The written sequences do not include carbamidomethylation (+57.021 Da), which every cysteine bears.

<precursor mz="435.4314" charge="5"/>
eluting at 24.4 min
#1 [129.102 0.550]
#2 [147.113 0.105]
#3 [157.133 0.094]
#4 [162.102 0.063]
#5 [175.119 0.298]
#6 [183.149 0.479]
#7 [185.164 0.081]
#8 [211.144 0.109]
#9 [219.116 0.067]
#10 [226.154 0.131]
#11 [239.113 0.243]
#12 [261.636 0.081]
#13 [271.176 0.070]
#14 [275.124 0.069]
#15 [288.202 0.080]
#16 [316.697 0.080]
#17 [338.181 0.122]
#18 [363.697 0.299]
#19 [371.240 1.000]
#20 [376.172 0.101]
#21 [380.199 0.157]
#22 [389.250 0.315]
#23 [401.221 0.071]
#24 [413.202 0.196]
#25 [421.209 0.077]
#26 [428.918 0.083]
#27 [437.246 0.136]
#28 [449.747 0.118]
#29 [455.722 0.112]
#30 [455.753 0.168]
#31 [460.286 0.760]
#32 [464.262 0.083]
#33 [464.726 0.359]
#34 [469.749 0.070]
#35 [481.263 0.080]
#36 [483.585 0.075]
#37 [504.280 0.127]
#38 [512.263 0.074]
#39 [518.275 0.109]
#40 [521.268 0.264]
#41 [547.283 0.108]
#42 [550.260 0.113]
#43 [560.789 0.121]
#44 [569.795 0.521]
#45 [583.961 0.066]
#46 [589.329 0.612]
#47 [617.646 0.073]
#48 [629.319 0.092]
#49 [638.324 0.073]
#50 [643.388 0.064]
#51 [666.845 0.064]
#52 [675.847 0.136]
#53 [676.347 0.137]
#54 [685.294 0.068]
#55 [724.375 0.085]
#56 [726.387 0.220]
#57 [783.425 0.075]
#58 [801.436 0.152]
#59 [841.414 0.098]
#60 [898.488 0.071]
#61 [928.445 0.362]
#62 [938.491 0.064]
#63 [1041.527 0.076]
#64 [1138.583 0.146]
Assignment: PPKTHVTHHPISDHEATLR (tentative, 50%); alternatively PPKTHVTHHPLSDHEATLR (tentative, 50%)
I/L variants: identical fragment masses.
Precursor neutral mass: 2172.121 Da
What each peak is for the first candidate: 371.240 = y3-H2O | 460.286 = y4 | 589.329 = y5 | 569.795 = y10++ | 183.149 = PI-CO internal | 928.445 = y8 | 464.726 = y8++ | 389.250 = y3 | 363.697 = y6++ | 175.119 = y1 | 521.268 = y9++ | 239.113 = TH internal | 726.387 = y6 | 413.202 = PISD internal | 380.199 = y10+++ | 1138.583 = y10 | 226.154 = PK internal | 338.181 = THV internal | 560.789 = y10-H2O++ | 449.747 = b8++ | 550.260 = PISDH internal | 455.722 = y8-H2O++ | 211.144 = PI internal | 518.275 = b9++ | 376.172 = THH internal | 841.414 = y7 | 629.319 = b17+++ | 724.375 = b13++ | 464.262 = PKTH internal | 288.202 = y2 | 421.209 = y7++ | 1041.527 = y9 | 512.263 = y9-H2O++ | 638.324 = y11++ | 617.646 = y16+++ | 898.488 = b8 | 271.176 = y2-NH3 | 275.124 = HH internal | 583.961 = y15+++

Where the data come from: Species of origin: Homo sapiens. Experimental condition: clinical group: histologically normal; time: fetal; material: liver; extract: basic reversed-phase peptide fractionation; method: basic reversed-phase fractionation, LTQ Orbitrap Elite; fraction: 33. The spectra were recorded with HCD fragmentation.